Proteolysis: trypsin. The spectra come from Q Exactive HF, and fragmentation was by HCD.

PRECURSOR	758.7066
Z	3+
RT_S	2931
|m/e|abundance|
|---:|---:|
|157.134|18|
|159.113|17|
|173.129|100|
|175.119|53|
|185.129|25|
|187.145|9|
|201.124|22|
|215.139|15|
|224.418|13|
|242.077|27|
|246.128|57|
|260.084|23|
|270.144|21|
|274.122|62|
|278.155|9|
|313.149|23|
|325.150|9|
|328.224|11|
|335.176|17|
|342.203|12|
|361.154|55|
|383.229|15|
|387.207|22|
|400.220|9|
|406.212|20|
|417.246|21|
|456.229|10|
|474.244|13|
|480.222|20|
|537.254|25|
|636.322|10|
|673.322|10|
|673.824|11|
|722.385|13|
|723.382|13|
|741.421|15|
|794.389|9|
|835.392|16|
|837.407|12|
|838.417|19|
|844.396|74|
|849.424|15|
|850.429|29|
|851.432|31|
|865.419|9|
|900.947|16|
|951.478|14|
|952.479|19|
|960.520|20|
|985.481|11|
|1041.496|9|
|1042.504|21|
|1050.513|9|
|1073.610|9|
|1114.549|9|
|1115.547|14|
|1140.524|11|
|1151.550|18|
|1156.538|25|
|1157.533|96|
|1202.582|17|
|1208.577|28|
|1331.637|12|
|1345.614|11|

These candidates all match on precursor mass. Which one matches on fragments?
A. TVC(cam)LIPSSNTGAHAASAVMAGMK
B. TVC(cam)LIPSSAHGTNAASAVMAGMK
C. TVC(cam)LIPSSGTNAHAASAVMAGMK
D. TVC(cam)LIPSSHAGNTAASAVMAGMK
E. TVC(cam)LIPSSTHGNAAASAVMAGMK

B, TVC(cam)LIPSSAHGTNAASAVMAGMK. Matching the b and y ions to the spectrum gives 12 for A, 16 for B, 12 for C, 14 for D and 12 for E.

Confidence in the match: near certain
Annotated peaks:
278.155: y2
335.176: y3
406.212: y4
537.254: y5
636.322: y6
794.389: y8
865.419: y9
1050.513: y11
1151.550: y12
1208.577: y13
673.322: y14²⁺
844.396: y18²⁺
900.947: y19²⁺
201.124: b2
361.154: b3
474.244: b4
835.392: y18-H2O²⁺
456.229: b4-H2O
173.129: a2
387.207: int C(cam)LI
480.222: int PSSAH
673.824: y14²⁺ M+1